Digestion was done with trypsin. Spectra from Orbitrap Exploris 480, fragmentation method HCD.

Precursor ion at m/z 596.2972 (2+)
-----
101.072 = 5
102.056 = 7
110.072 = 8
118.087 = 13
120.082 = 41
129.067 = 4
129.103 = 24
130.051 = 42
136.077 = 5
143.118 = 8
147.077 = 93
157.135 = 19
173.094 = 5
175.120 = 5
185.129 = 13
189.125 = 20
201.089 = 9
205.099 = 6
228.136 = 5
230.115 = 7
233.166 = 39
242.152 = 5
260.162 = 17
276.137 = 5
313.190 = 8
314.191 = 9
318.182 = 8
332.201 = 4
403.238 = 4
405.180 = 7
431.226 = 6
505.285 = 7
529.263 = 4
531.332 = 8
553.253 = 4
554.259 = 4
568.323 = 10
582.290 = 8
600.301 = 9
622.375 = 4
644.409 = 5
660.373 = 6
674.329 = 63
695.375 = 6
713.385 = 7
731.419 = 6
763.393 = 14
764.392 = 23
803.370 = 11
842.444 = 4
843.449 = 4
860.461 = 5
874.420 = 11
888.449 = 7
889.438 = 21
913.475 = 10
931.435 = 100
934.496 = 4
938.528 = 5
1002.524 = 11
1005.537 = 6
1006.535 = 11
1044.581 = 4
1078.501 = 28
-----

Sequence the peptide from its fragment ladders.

Taking the precursor at m/z 596.2972 with its charge of 2+, we get a neutral mass of 1190.580 Da.

In the y series, reading runs from the C-terminus and begins at water plus a proton (19.018):
y1 175.120: +156.102 = R
y? 674.329: +499.209 = a gap, not read here
y? 803.370: +129.041 = E
y? 874.420: +71.050 = A
y? 931.435: +57.015 = G
y? 1078.501: +147.066 = F
From the final y ion to the full peptide (MH+): 113.09 = L/I

These steps get as far as LFGAE(499.209 Da)R, leaving the gaps open. L stands for leucine or isoleucine, which have the same mass.

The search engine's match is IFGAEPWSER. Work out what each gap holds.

499.209 Da is PWSE, whose residues add up to 499.207.
Its calculated mass is 1190.572 Da, and the precursor gives 1190.580.

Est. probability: 99%
Annotated peaks: 175.120 y1, 674.329 y5, 803.370 y6, 874.420 y7, 931.435 y8, 1078.501 y9, 318.182 b3, 233.166 a2, 276.137 internal FGA, 405.180 internal FGAE, 102.056 immonium E, 120.082 immonium F